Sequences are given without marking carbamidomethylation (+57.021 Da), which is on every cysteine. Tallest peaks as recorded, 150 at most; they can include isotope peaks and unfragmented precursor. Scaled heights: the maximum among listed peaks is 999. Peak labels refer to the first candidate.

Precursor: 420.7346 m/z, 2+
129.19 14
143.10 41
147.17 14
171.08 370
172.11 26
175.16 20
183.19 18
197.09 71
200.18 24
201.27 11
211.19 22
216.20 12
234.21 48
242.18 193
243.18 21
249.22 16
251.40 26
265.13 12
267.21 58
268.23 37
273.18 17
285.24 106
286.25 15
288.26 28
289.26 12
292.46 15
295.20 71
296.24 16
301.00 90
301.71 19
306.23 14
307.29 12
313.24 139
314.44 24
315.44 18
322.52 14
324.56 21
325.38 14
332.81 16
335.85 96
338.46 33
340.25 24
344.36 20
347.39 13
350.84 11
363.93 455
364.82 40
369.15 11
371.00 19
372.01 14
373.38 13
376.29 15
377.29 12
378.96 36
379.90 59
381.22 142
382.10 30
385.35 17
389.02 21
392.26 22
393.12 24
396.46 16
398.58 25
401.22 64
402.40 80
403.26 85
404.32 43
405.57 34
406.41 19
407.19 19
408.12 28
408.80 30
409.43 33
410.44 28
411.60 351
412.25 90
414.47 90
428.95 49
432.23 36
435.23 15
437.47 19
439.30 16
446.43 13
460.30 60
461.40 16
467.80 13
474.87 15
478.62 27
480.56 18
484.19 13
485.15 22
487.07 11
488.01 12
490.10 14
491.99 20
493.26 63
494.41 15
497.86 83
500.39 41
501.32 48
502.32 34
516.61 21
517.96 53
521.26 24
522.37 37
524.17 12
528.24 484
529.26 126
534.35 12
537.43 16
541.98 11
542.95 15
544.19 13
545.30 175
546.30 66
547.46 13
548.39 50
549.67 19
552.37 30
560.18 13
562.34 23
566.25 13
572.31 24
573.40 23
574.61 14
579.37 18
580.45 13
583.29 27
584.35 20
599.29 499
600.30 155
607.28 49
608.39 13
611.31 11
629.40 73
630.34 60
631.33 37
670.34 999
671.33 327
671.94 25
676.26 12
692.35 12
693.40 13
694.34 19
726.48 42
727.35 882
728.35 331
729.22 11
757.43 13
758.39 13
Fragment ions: y2 +SK 234.21 | y3 +F 381.22 | y4 +F 528.24 | y5 +A 599.29 | y6 +A 670.34 | y6++ 335.85 | y7 +G 727.35 | b2 +LG 171.08 | b3 +A 242.18 | b4 +A 313.24 | b5 +F 460.30 | b6 +F 607.28 | b4-H2O 295.20 | a2 143.10 | parent-H2O++ 411.60 | y3 M+1 382.10 | b5 M+1 461.40 | y4 M+1 529.26 | y5 M+1 600.30 | b6 M+1 608.39 | y6 M+1 671.33 | y7 M+1 728.35
Top candidate: LGAAFFSK
Estimated confidence: confident, 99%
Could also be: nothing close
Modifications: none
Chemical formula: C41H61N9O10
Monoisotopic mass: 839.4541 Da
Precursor error: +0.6 ppm
Bond coverage: 6 of 7
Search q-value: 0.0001
Measured neutral mass: 839.455 Da

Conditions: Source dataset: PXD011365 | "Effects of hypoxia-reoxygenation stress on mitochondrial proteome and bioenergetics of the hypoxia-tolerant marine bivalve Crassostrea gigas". Organism(s): Magallana gigas. Conditions of this sample: material: gill mitochondria; extract: phosphoprotein-enriched mitochondrial proteins. The digesting enzyme was trypsin. Fragment tolerance: 0.5 m/z.